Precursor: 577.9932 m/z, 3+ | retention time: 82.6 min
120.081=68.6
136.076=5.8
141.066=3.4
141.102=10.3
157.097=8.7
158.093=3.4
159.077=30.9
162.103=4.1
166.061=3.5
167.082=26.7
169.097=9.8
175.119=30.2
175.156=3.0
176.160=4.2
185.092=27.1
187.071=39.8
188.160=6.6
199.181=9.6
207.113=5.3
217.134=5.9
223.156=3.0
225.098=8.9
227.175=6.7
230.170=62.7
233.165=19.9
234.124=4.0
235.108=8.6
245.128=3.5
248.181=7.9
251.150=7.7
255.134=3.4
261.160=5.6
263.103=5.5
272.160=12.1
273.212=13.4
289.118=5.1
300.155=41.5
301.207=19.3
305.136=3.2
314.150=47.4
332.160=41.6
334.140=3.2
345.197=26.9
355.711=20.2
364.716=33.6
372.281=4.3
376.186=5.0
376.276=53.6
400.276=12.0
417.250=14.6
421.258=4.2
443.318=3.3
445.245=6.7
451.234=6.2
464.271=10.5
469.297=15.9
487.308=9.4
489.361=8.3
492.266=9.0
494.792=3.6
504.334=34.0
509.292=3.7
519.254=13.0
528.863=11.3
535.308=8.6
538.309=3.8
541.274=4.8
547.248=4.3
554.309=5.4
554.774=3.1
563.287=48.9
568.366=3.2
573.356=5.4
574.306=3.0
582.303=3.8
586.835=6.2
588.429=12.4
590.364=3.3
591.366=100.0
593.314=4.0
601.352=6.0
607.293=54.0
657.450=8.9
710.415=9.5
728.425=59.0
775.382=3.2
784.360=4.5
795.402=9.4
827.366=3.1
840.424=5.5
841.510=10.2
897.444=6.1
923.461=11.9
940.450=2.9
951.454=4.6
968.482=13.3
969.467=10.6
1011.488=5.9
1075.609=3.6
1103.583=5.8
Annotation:
y(1) +K[TMT6plex]: 376.276
y(2) +Q: 504.334
y(3) +S: 591.366
y(4) +H: 728.425
y(4)++: 364.716
y(5) +I: 841.510
y(5)++: 421.258
y(6)++ +F: 494.792
y(7) +S: 1075.609
y(7)++: 538.309
y(8)++ +P: 586.835
b(2) +DA: 187.071
b(3) +I: 300.155
y(2)-NH3: 487.308
y(3)-H2O: 573.356
y(4)-H2O: 710.415
y(4)-H2O++: 355.711
a(2): 159.077
a(3): 272.160
internal FPS-H2O: 314.150
internal FPS: 332.160
internal LFPS: 445.245
internal PSFIH: 582.303
imm. F: 120.081
cleaved tag: 230.170
Candidate peptides:
- DAILFPSFIHSQK[TMT6plex] | uncertain, 50%
- DALLFPSFIHSQK[TMT6plex] | uncertain, 50%
These differ only by I and L, which have the same mass.
Neutral mass: 1730.958 Da

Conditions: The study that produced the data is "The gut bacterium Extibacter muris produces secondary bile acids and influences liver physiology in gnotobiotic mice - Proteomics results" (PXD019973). The sample originates from Mus musculus. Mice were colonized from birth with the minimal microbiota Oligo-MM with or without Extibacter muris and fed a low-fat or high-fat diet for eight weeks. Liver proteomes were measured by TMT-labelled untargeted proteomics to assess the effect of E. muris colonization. Experimental condition: material: liver. enzyme=trypsin. The experiment used Q Exactive HF as its mass spectrometer.